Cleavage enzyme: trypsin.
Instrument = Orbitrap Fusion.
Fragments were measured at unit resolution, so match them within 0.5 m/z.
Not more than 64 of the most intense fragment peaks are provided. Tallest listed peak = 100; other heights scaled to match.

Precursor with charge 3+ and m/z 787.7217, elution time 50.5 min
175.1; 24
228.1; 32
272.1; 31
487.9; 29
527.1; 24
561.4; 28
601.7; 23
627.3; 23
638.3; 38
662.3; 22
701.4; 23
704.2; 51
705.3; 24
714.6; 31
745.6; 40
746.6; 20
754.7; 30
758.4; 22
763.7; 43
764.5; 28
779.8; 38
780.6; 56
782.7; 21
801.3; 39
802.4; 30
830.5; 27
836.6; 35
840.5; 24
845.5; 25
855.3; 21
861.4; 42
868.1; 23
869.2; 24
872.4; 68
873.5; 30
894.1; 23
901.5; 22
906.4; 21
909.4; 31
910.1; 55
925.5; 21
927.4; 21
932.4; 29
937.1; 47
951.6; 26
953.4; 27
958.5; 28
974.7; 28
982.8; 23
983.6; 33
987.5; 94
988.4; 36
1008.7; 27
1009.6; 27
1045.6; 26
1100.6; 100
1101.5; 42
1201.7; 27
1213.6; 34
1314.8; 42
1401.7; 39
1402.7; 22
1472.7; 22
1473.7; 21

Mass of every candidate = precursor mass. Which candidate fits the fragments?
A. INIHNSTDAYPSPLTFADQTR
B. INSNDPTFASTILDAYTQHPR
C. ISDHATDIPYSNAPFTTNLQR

Answer: B
Per candidate, the matched b and y ions number 4 for A, 16 for B and 4 for C.

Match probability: 99%
Annotation:
1100.6 → y(9)
987.5 → y(8)
872.4 → y(7)
1314.8 → y(11)
1101.5 → y(9) isotope
861.4 → y(15)++ or a(8)
745.6 → b(14)++
1401.7 → y(12)
801.3 → y(6)
638.3 → y(5)
988.4 → y(8) isotope
1213.6 → y(10)
228.1 → b(2)
909.4 → y(16)++
272.1 → y(2)
873.5 → y(7) isotope
932.4 → a(9)
958.5 → y(17)-NH3++ or y(17)-H2O++
1045.6 → b(19)++
527.1 → b(5)-NH3
175.1 → y(1)
701.4 → y(12)++
1402.7 → y(12) isotope
1472.7 → y(13)
1473.7 → y(13) isotope
855.3 → y(7)-NH3